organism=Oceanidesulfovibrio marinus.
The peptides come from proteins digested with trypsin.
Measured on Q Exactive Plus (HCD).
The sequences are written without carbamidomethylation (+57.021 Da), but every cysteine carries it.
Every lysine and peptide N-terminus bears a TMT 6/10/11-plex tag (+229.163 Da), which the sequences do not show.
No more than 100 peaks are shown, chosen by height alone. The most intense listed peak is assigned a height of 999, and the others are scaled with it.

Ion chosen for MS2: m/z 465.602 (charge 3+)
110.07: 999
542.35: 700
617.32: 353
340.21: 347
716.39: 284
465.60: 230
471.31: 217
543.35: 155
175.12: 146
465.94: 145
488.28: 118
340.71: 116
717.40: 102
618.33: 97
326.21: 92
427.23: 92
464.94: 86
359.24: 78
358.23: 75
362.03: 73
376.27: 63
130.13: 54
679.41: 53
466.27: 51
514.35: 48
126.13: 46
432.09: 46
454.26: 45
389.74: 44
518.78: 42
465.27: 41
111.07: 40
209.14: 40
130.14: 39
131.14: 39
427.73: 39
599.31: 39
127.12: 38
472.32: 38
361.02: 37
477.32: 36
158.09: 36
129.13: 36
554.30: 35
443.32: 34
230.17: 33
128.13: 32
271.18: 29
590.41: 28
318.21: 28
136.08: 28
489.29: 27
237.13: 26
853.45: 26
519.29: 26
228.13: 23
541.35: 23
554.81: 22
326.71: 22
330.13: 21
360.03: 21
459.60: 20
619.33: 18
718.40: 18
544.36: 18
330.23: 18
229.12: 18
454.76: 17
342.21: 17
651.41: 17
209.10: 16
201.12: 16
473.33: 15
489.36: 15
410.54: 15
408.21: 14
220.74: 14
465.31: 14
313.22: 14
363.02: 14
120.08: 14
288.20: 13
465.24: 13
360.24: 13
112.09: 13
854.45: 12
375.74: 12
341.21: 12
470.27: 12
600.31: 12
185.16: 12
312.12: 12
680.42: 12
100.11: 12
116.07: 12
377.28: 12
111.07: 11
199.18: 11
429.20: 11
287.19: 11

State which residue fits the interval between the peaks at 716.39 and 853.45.
The separation is 137.06, consistent with histidine (H) at residue mass 137.06.

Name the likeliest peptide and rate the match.
GALAHVEEALR
Estimated probability: 99%

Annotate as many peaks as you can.
H immonium = 110.07, b4 = 542.35, y5 = 617.32, b5++ = 340.21, y6 = 716.39, precursor+++ = 465.60, b3 = 471.31, b4 iso1 = 543.35, y1 = 175.12, precursor+++ iso1 = 465.94, y4 = 488.28, b5++ iso1 = 340.71, y6 iso1 = 717.40, y5 iso1 = 618.33, y7++ = 427.23, y3 = 359.24, b2 = 358.23, reporter ion = 130.13, b5 = 679.41, precursor+++ iso2 = 466.27, a4 = 514.35, reporter ion = 126.13, b7++ = 454.26, b6++ = 389.74, b8++ = 518.78, H immonium iso1 = 111.07, int HV-CO = 209.14, reporter ion = 130.14, reporter ion = 131.14, y7++ iso1 = 427.73, y5-H2O = 599.31, reporter ion = 127.12, b3 iso1 = 472.32, y1-NH3 = 158.09, reporter ion = 129.13, b9++ = 554.30, a3 = 443.32, cleaved tag = 230.17, reporter ion = 128.13, y2-NH3 = 271.18, y4 iso1 = 489.29, int HV = 237.13, y7 = 853.45, b8++ iso1 = 519.29, b9++ iso1 = 554.81, int EEA = 330.13, precursor-H2O+++ = 459.60, y5 iso2 = 619.33, y6 iso2 = 718.40, b4 iso2 = 544.36, a2 = 330.23, int VE = 229.12, b7++ iso1 = 454.76, y3-NH3 = 342.21, a5 = 651.41, int AH = 209.10, int VE-CO = 201.12, y2 = 288.20, y3 iso1 = 360.24, R-NH3 immonium = 112.09, y7 iso1 = 854.45, b5++ iso2 = 341.21, y4-H2O = 470.27, y5-H2O iso1 = 600.31, int EEA-H2O = 312.12, int VEEA = 429.20, b1 = 287.19

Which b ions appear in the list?
b1, b2, b3, b4, b5, b6, b7, b8 and b9.

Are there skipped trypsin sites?
No site was missed.